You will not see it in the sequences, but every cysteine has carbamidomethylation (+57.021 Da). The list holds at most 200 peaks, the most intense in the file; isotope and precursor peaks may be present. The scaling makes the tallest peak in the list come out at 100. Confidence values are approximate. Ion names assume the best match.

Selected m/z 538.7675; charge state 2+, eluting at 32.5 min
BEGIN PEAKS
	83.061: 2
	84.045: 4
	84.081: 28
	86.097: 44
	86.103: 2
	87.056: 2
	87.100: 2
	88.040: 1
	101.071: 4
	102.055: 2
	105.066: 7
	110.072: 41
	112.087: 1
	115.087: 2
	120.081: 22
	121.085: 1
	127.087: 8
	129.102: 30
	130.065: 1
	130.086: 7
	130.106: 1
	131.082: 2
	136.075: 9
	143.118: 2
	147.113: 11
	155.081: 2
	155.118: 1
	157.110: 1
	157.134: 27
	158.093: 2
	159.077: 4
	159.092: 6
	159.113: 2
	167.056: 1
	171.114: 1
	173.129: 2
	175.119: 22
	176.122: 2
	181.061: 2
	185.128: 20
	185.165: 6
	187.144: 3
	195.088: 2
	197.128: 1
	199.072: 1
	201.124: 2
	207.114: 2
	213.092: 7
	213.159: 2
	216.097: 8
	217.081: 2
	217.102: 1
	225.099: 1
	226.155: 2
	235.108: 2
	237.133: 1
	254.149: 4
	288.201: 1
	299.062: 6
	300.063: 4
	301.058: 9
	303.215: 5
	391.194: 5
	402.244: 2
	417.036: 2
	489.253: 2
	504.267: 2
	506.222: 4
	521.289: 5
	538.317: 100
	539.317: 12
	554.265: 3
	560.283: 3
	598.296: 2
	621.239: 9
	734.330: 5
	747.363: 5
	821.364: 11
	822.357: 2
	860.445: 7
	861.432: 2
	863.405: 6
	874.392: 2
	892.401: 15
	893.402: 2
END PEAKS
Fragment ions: 84.05: Imm-E-H2O, 86.10: Imm-L/I, 87.10: Imm-L/I M+1, 88.04: Imm-D, 102.06: Imm-E, 112.09: Imm-R-NH3, 157.13: a_2, 158.09: y_1-NH3, 175.12: y_1, 176.12: y_1 M+1, 185.13: b_2, 391.19: y_3, 506.22: y_4, 734.33: y_6, 821.36: y_7, 874.39: y_8-H2O, 892.40: y_8, 893.40: y_8 M+1
Interpretation: ALASIDDSER - 99%
Modified residues: none | Backbone bonds with an ion: 6 of 9 | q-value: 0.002 | Residues whose order the peaks leave open: A1-L2, I5-D6, S8-E9

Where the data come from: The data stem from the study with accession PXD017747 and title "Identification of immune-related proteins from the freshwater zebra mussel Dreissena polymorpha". Sample species: Dreissena polymorpha. Proteins were digested with trypsin. The mass spectrometer was Q Exactive HF.